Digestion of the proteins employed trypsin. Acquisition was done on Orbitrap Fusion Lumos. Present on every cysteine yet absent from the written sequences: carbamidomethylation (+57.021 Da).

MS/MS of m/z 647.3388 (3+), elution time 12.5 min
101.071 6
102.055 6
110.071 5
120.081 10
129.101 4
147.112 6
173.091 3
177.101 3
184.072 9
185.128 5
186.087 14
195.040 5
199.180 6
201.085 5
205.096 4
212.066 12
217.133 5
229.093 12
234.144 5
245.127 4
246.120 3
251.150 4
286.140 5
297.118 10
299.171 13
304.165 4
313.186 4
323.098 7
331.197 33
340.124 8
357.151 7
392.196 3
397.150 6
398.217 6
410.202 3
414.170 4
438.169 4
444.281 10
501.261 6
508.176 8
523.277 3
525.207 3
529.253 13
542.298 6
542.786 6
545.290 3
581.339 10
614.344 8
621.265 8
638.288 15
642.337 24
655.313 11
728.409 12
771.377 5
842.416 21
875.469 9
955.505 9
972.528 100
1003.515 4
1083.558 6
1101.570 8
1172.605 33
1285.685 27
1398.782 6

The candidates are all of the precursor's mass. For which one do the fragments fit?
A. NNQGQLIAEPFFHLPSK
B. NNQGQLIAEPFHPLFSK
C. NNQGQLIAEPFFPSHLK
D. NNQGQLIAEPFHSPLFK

A, which is NNQGQLIAEPFFHLPSK.

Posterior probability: 99%
Ions assigned: 101.071 [imm(Q)], 102.055 [imm(E)], 110.071 [imm(H)], 120.081 [imm(F)], 129.101 [y(1)-H2O], 147.112 [y(1)], 173.091 [int. AE-CO], 185.128 [int. IA], 186.087 [int. QG], 201.085 [int. AE], 212.066 [b(2)-NH3], 217.133 [int. PF-CO], 229.093 [b(2)], 234.144 [y(2)], 245.127 [int. PF], 251.150 [int. HL], 299.171 [int. GQL], 313.186 [y(3)-H2O], 331.197 [y(3)], 340.124 [b(3)-NH3], 357.151 [b(3)], 392.196 [int. PFF], 397.150 [b(4)-NH3], 398.217 [int. FHL], 414.170 [b(4)], 444.281 [y(4)], 525.207 [b(5)-NH3], 529.253 [int. PFFH], 581.339 [y(5)], 638.288 [b(6)-NH3], 642.337 [int. PFFHL], 655.313 [b(6)], 728.409 [y(6)], 875.469 [y(7)], 955.505 [y(8)-NH3], 972.528 [y(8)], 1083.558 [y(9)-H2O], 1101.570 [y(9)], 1172.605 [y(10)], 1285.685 [y(11)], 1398.782 [y(12)]